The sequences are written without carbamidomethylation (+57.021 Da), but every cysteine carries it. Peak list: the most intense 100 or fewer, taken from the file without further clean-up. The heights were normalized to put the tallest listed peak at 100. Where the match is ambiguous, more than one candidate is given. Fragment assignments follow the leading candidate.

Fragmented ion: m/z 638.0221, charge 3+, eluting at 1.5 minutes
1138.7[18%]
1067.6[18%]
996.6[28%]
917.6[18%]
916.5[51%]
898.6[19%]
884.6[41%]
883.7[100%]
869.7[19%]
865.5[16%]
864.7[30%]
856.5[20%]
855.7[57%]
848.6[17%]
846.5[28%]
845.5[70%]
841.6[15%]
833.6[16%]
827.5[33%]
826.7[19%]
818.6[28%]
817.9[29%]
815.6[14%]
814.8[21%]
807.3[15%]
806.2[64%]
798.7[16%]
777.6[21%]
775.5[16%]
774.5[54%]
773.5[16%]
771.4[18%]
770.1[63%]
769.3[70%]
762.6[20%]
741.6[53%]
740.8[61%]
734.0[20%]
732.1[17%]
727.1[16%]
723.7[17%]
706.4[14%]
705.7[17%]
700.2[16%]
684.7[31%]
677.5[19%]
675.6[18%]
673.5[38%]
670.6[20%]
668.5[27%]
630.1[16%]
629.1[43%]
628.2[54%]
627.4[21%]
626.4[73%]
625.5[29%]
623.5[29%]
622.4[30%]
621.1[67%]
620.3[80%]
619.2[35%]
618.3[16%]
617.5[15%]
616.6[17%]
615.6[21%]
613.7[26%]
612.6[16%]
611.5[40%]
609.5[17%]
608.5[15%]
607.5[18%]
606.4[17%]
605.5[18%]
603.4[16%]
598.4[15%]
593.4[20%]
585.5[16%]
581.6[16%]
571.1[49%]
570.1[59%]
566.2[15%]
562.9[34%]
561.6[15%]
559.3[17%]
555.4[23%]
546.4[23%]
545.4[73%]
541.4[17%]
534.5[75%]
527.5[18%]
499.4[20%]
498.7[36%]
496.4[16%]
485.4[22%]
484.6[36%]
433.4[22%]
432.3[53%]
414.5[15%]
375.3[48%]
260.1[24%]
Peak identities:
mz,ion
260.1,y2 +IK
375.3,y3 +D
432.3,y4 +G
545.4,y5 +I
673.5,y6 +Q
774.5,y7 +T
845.5,y8 +A
916.5,y9 +A
864.7,y17++
555.4,b6
668.5,b7 +L
996.6,b10 +TNI
498.7,b10++
1067.6,b11 +A
534.5,b11++
1138.7,b12 +A
570.1,b12++
620.3,b13++ +T
684.7,b14++ +Q
740.8,b15++ +I
883.7,b18++ +GDI
611.5,b13-H2O++
433.4,y4 isotope
546.4,y5 isotope
775.5,y7 isotope
846.5,y8 isotope
917.6,y9 isotope
Top candidate: LAVGE(me)ALTNIAATQIGDIK
Conf.: high
PTMs: methylation on E5
Precursor mass error: -12.1 ppm
Matched intensity: 38%
Bonds covered: 12 of 18
Residues whose order the peaks leave open: L1-A2, V3-A6, T8-I10

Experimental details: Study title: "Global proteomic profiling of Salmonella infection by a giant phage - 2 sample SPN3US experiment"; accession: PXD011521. enzyme=trypsin. Spectra were acquired on LTQ Orbitrap Velos. Fragment m/z values are accurate only to about 0.5.